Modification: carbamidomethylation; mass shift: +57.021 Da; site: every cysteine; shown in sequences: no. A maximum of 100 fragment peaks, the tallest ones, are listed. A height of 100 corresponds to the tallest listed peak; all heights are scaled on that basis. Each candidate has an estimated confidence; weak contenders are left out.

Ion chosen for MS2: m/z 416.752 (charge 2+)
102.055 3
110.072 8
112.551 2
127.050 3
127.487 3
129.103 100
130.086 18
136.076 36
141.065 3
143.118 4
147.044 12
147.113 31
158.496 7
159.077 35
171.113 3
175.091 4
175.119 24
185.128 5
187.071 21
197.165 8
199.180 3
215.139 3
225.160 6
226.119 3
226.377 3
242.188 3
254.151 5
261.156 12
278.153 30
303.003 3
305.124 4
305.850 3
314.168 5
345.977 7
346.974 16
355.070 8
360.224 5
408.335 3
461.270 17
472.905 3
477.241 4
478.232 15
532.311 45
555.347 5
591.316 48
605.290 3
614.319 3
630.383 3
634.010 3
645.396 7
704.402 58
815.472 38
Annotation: 147.113 y1; 278.153 y2; 478.232 y4; 591.316 y5; 704.402 y6; 242.188 b2; 555.347 b5; 129.103 y1-H2O; 130.086 y1-NH3; 225.160 b2-NH3; 102.055 imm(E)
Top candidate: KLLAEMK
How sure: highly likely, 95%
Elemental formula: C37H69N9O10S; Calculated monoisotopic mass: 831.4888 Da; Explained intensity: 45%; Cleavages seen: 5 of 6; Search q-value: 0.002; Taxon: Escherichia coli; Order taken from the database: A4-E5

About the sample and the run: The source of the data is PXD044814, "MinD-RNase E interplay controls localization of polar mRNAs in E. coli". Organism(s): Escherichia coli. The sample: strain: chi1488 (minicell-producing); material: minicells (cell poles); extract: anti-GFP pull-down of MS2-GFP-bound RNA, on-bead tryptic digest. The proteins underwent trypsin digestion. The peptides were measured on Q Exactive Plus. Fragment m/z values are singly charged equivalents where a charge could be assigned, and as recorded otherwise.